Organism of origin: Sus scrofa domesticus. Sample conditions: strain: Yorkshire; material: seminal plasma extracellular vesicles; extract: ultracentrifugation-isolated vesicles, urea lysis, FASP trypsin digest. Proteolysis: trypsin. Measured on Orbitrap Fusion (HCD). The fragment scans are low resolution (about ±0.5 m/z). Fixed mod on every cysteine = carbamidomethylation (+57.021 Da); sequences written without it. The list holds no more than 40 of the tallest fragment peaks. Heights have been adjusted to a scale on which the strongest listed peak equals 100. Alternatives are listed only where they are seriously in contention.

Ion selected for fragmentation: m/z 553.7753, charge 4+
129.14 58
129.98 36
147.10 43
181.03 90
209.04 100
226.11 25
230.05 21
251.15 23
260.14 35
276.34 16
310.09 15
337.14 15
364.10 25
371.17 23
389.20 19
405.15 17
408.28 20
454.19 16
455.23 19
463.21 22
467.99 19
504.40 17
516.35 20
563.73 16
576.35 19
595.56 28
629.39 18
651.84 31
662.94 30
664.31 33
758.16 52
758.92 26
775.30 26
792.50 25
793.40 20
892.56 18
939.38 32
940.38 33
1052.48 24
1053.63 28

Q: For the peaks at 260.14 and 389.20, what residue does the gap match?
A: The distance between the peaks is 129.06, which fits the residue mass of glutamate (E), 129.04.

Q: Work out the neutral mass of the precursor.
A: In daltons, 2211.072, from (m/z − 1.00728) × 4.

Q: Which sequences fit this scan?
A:
  EPTQNKPDLHLFQCDEIK: high

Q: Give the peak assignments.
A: 129.14 is y1-18, 147.10 is y1, 209.04 is b2-18, 260.14 is y2, 310.09 is b3-18, 371.17 is y3-18, 389.20 is y3, 595.56 is y9(2+), 651.84 is y10(2+), 662.94 is y16(3+), 664.31 is y5, 758.16 is y12(2+), 775.30 is y6-17 or b13(2+), 939.38 is y7, 1052.48 is y8

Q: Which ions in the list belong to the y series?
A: y1, y2, y3, y5, y7, y8, y9, y10, y12 and y16.

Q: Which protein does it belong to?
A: Epidermal growth factor receptor kinase substrate 8 (EPS8, A0A4X1V8B5), residues 171 to 188 (shared; other genes: 1).